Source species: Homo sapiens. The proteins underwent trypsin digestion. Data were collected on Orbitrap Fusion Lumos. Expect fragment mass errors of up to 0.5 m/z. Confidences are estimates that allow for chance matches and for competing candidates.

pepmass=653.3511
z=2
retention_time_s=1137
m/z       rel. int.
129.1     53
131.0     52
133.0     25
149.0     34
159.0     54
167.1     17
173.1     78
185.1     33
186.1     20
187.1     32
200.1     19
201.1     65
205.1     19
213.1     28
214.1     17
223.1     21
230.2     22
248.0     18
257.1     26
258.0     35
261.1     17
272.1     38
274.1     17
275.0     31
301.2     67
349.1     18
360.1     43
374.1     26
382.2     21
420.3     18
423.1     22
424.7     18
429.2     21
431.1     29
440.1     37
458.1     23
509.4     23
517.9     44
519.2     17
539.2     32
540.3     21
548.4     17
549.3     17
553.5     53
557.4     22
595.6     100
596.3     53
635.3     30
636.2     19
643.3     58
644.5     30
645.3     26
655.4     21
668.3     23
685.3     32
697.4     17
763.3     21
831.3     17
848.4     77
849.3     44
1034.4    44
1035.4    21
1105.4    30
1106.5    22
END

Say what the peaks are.
848.4 [y7+]; 424.7 [y7++]; 1034.4 [y8+]; 517.9 [y8++]; 685.3 [b6+]; 440.1 [b4-H2O+]; 668.3 [b6-NH3+]; 131.0 [a2+]; 272.1 [y2+ or b3+]; 458.1 [y4+ or b4+]; 831.3 [b7-NH3+ or y7-NH3+]; 849.3 [y7+ iso1]; 1035.4 [y8+ iso1]

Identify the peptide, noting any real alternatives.
GTIWNLYSVPR [confident]

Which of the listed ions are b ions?
b6.